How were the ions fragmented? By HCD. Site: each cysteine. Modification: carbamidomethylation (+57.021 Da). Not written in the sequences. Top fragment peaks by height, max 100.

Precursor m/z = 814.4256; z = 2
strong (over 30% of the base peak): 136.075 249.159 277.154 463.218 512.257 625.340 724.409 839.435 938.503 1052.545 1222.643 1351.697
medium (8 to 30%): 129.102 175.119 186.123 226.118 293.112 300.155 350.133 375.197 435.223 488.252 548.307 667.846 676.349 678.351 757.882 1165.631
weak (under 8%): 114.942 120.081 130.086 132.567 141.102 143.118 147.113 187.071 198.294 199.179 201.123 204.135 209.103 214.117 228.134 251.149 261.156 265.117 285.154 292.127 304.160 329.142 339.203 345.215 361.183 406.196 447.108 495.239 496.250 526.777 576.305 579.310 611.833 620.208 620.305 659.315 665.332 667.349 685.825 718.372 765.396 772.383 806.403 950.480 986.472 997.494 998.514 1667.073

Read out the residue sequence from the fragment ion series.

The 2+ precursor at m/z 814.4256 corresponds to a neutral mass of 1626.837 Da.

For the y series, read from the C-terminus and start from water plus a proton (19.018):
y1 175.119: +156.101 = R
y2 304.160: +129.041 = E
y3 375.197: +71.037 = A
y4 512.257: +137.060 = H
y5 625.340: +113.083 = L/I
y6 724.409: +99.069 = V
y7 839.435: +115.026 = D
y8 938.503: +99.068 = V
y9 1052.545: +114.042 = N
y10 1165.631: +113.086 = L/I
y11 1222.643: +57.012 = G
y12 1351.697: +129.054 = E
Gap between the last y ion and the whole peptide (MH+): 276.15 = possibly L/I + Y

b series | from N-terminus | start H+ (1.007):
b2 277.154: +276.147 = possibly L/I + Y
b3 406.196: +129.042 = E
b4 463.218: +57.022 = G
b5 576.305: +113.087 = L/I

Reading, N- to C-terminus: [276.147]EGLNVDVLHAER (unresolved stretches are given as masses). Mass does not tell L from I, so L stands for either.

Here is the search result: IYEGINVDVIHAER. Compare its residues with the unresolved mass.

276.147 Da is IY, whose residues add up to 276.147.
Its calculated mass is 1626.837 Da, and the precursor gives 1626.837.

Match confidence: 99%
Peak assignments: immonium Y at 136.075 | y1 at 175.119 | internal-NV-CO at 186.123 | internal-EG at 187.071 | internal-HA at 209.103 | internal-NV at 214.117 | internal-IN at 228.134 | a2 at 249.159 | internal-IH at 251.149 | internal-YE-CO at 265.117 | b2 at 277.154 | internal-GIN at 285.154 | internal-YE at 293.112 | internal-EGI at 300.155 | y2 at 304.160 | internal-NVD at 329.142 | internal-YEG at 350.133 | y3 at 375.197 | b3 at 406.196 | a4 at 435.223 | b4 at 463.218 | y4 at 512.257 | y9^2 at 526.777 | a5 at 548.307 | b5 at 576.305 | y11^2 at 611.833 | y5 at 625.340 | y12-H2O^2 at 667.349 | y12^2 at 676.349 | y6 at 724.409 | y13^2 at 757.882 | b7-NH3 at 772.383 | y7 at 839.435 | y8 at 938.503 | b9-NH3 at 986.472 | y9 at 1052.545 | y10 at 1165.631 | y11 at 1222.643 | y12 at 1351.697